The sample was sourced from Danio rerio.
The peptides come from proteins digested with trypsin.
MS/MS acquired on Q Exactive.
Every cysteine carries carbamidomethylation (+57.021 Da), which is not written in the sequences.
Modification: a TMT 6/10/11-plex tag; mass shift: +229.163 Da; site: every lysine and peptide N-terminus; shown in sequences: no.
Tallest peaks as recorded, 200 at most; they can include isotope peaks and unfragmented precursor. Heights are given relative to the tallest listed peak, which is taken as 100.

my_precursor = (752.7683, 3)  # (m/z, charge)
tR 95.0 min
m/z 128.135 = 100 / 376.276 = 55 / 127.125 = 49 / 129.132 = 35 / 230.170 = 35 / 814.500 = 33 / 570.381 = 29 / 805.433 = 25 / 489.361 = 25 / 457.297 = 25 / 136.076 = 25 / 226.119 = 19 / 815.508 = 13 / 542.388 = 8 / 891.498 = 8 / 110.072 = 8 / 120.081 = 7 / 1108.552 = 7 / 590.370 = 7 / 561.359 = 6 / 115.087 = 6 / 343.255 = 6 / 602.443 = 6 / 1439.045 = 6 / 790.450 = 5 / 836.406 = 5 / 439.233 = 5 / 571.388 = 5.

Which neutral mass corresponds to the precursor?
2255.283 Da, the result of (m/z minus 1.00728) times 3.

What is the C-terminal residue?
Lysine (K).

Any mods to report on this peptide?
Negative.

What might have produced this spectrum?
LNIPFPQVNITAEDVK [very high, 99%]

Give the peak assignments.
376.276 = y1, 590.370 = y3, 790.450 = y5, 891.498 = y6, 343.255 = b1, 457.297 = b2, 570.381 = b3, 814.500 = b5, 542.388 = a3, 226.119 = internal PQ, 439.233 = internal PQVN, 120.081 = immonium F, 230.170 = tag ion, 127.125 = reporter, 128.135 = reporter, 129.132 = reporter, 571.388 = b3 isotope, 815.508 = b5 isotope

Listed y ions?
y1, y3, y5 and y6.

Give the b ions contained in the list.
b1, b2, b3 and b5.

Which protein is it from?
Si:ch73-55i23.1 (si:ch73-55i23.1, A0A0R4IGS2), residues 456 to 471.